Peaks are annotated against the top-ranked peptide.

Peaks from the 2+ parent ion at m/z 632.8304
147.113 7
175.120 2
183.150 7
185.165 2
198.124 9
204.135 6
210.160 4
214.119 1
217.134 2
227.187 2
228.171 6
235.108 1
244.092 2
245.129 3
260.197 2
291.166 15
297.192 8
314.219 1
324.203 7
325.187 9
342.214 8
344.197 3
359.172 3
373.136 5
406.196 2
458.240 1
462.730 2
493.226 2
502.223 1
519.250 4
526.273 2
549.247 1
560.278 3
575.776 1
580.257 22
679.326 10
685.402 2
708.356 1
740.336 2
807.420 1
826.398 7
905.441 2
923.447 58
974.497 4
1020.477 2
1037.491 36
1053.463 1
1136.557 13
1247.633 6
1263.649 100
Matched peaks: [(147.113, "y1"), (204.135, "y2"), (291.166, "y3"), (406.196, "y4"), (493.226, "y5"), (580.257, "y6"), (679.326, "y7"), (826.398, "y8"), (923.447, "y9"), (1037.491, "y10"), (519.250, "y10^2"), (1136.557, "y11"), (228.171, "b2"), (342.214, "b3"), (685.402, "b6"), (974.497, "b9"), (905.441, "y9-H2O"), (210.160, "b2-H2O"), (324.203, "b3-H2O"), (325.187, "b3-NH3"), (314.219, "a3"), (214.119, "internal-VN"), (217.134, "internal-PF-CO"), (245.129, "internal-PF"), (344.197, "internal-PFV"), (359.172, "internal-NPF"), (458.240, "internal-VNPF")]
Best match: KVNPFVSSDSGK
Confidence: confident, 99%
Modifications: none | Elemental formula: C55H89N15O19 | Monoisotopic mass: 1263.6459 Da | Intensity explained: 59% | Species: Caenorhabditis elegans | Measured neutral mass: 1263.646 Da

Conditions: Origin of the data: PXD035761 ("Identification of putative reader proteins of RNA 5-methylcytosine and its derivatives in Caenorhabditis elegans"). Sample species: Caenorhabditis elegans. Conditions of this sample: material: whole worm lysate, RNA bait pulldown; time: gravid adult; medium: NGM plates with E. coli HB101. Enzyme used for proteolysis: trypsin. Recorded on Q Exactive. These are deconvoluted peaks, so an ion of higher charge, the precursor included, can appear at its 1+ m/z.